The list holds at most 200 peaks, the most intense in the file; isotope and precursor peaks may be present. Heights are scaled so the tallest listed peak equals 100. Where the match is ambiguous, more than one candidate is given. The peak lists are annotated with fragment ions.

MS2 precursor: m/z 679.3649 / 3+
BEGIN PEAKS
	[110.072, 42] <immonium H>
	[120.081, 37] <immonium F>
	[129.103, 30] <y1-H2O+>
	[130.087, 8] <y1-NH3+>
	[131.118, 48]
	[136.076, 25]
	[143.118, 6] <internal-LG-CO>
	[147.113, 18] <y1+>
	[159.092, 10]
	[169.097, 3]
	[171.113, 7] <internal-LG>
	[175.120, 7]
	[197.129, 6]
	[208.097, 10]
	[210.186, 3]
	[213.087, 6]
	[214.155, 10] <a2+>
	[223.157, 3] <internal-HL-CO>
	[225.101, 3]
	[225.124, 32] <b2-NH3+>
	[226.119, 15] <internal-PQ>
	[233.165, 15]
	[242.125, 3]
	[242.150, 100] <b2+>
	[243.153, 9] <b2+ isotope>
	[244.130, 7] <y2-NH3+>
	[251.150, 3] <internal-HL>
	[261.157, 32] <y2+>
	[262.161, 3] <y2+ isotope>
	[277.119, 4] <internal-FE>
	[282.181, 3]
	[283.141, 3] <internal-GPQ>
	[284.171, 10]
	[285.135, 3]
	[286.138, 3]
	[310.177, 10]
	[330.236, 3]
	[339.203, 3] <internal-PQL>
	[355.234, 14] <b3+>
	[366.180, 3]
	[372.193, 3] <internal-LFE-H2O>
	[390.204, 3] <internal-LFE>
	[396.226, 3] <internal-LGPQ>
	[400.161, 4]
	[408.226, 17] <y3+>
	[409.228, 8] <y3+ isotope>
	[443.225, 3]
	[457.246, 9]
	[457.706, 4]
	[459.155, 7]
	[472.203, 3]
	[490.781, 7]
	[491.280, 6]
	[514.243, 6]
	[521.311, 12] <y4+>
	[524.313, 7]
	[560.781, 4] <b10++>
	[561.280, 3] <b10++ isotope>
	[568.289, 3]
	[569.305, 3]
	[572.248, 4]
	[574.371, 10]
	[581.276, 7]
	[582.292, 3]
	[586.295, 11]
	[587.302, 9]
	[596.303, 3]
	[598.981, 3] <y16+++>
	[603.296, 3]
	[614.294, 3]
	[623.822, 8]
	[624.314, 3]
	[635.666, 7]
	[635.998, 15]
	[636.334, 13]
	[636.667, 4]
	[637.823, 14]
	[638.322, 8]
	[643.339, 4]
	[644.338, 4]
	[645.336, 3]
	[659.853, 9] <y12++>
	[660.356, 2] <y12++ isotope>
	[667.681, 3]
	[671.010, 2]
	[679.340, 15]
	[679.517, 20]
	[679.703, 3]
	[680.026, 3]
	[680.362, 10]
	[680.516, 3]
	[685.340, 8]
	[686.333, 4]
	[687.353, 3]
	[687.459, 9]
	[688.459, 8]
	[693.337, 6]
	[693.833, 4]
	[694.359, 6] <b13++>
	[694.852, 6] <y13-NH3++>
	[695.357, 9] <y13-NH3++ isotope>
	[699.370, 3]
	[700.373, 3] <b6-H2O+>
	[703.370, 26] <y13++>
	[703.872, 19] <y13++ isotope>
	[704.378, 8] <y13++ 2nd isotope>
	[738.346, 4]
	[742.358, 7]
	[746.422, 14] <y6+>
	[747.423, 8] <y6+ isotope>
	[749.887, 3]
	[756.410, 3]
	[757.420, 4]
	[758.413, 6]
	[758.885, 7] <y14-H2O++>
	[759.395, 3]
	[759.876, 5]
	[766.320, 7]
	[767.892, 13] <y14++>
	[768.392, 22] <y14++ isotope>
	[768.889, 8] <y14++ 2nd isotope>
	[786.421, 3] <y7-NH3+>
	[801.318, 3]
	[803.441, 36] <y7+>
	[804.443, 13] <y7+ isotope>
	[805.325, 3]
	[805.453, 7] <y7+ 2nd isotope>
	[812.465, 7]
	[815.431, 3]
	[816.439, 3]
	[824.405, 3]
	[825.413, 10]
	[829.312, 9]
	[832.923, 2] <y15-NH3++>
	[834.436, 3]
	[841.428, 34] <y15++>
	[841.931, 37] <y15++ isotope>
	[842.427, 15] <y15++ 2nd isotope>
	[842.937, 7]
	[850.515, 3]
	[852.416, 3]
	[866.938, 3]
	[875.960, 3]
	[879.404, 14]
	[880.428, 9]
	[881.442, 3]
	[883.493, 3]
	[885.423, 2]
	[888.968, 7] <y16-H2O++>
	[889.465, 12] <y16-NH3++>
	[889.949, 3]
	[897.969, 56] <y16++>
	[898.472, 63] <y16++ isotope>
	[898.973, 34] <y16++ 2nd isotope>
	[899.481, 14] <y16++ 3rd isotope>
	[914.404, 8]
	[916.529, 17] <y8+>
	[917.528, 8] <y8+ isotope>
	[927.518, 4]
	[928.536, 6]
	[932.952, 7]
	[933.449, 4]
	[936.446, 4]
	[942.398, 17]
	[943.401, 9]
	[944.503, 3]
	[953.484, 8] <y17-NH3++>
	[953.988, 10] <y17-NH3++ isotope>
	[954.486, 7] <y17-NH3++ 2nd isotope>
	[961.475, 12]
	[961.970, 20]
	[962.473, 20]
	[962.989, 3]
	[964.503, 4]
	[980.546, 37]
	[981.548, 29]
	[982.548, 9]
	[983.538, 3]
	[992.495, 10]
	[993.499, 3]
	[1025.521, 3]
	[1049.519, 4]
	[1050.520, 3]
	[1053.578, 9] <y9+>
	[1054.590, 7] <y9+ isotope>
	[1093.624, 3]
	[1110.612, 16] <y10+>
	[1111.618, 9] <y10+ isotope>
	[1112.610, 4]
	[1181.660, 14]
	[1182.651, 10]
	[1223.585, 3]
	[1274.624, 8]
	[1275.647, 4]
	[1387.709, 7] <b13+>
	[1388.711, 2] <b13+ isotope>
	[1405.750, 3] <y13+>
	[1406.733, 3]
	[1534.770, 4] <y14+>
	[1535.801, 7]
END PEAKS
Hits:
* LQLFESHAGHLGPQLFNK | 99%
Molecular formula: C94H142N26O25; Error: +4.4 ppm; Share of listed intensity explained: 54%; Bond coverage: 15 of 17; Protein match: Uroporphyrinogen decarboxylase (UROD, P06132); Taxon: Homo sapiens; Measured neutral mass: 2035.073 Da

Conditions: The biological material was derived from Homo sapiens. Method used for fragmentation: HCD.